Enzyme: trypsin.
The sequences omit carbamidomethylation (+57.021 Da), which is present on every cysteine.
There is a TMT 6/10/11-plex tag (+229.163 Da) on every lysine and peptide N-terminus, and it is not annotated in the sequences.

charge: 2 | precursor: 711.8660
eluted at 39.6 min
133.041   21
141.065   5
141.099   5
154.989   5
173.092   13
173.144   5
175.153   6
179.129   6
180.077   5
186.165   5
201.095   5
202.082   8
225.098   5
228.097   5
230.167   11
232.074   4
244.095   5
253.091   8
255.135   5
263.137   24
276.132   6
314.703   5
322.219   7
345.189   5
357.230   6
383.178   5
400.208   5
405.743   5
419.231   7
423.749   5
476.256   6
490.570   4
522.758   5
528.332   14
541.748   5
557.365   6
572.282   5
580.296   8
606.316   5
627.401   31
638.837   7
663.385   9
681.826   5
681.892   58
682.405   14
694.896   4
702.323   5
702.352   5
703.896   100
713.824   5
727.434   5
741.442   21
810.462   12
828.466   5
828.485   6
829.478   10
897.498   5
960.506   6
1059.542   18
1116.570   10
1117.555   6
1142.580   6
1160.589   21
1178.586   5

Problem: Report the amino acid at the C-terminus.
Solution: The residue is phenylalanine (F).

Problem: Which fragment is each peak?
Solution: y2 263.137 | b3 528.332 | b4 627.401 | b5 741.442 | b8 1059.542 | b9 1160.589 | b6-H2O 810.462 | b9-H2O 1142.580

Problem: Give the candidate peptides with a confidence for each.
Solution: QIGVNSCATPF 99%

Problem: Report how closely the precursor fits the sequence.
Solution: The error is -0.1 ppm relative to the theoretical m/z of 711.8661.

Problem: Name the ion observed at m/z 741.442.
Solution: m/z 741.442 is b5: the first 5 residues (QIGVN), charge 1+.